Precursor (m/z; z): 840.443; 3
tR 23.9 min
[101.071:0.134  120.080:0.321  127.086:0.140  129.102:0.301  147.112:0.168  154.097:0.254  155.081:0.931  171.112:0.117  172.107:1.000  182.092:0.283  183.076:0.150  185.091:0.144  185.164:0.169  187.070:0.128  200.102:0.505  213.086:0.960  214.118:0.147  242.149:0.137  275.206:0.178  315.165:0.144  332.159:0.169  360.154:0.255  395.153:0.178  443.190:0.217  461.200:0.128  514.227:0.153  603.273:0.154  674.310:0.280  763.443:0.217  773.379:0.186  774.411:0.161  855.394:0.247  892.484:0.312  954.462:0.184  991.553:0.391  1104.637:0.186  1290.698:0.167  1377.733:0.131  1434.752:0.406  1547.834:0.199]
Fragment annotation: 147.112: y1; 275.206: y2; 763.443: y6; 892.484: y7; 991.553: y8; 1104.637: y9; 1290.698: y11; 1377.733: y12; 1434.752: y13; 1547.834: y14; 200.102: b2; 129.102: y1-H2O; 182.092: b2-H2O; 183.076: b2-NH3; 395.153: b4-NH3; 855.394: b9-H2O; 954.462: b10-H2O; 101.071: a1; 172.107: a2; 171.112: internal-AV; 185.091: internal-PD-CO; 187.070: internal-GE; 213.086: internal-PD; 214.118: internal-AAA; 242.149: internal-AAV; 315.165: internal-TAAA; 360.154: internal-PDF; 461.200: internal-PDFT; 603.273: internal-PDFTAA; 120.080: imm(F)
Candidate: QAPDFTAAAVLGSGEIVENFNLKK
Reliability: probable
Mods: none
Elemental formula: C113H179N29O36
Intensity explained: 75%
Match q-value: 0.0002

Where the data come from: Cleavage enzyme: trypsin. Measured on Q Exactive HF (HCD).